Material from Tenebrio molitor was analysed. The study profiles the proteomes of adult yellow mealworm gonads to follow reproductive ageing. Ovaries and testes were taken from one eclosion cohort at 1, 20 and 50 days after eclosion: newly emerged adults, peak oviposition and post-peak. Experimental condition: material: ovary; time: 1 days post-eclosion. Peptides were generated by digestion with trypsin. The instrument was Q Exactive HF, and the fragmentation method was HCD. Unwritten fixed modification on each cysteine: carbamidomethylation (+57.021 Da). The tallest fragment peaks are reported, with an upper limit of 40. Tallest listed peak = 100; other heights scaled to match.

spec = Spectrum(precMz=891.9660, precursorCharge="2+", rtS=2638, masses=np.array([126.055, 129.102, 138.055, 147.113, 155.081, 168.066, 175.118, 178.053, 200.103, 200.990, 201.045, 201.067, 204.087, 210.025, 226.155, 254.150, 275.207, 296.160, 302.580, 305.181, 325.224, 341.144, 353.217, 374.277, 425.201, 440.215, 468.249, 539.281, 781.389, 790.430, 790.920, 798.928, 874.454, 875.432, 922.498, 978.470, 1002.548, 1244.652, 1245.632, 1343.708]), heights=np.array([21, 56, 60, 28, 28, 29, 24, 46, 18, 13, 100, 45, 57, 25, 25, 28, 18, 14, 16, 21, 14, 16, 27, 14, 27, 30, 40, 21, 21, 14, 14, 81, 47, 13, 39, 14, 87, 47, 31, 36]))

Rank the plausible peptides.
1) ADPGVVNQPTSVEDVKK (prob. 99%)

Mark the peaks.
mz,ion
129.10,y1-H2O
147.11,y1
254.15,int. PGV
275.21,y2
341.14,b4
353.22,int. PGVV
374.28,y3
440.22,b5
539.28,b6
781.39,b8
790.43,y15-NH3²⁺
798.93,y15²⁺
1002.55,y9
1244.65,y11
1343.71,y12

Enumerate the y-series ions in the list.
y1, y2, y3, y9, y11, y12 and y15.

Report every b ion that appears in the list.
b4, b5, b6 and b8.

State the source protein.
Moesin/ezrin/radixin homolog 1 (GEV33_008956, A0A8J6LA58), residues 1693 to 1709.

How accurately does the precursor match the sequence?
m/z calculated: 891.9652. Resulting error: +0.8 ppm.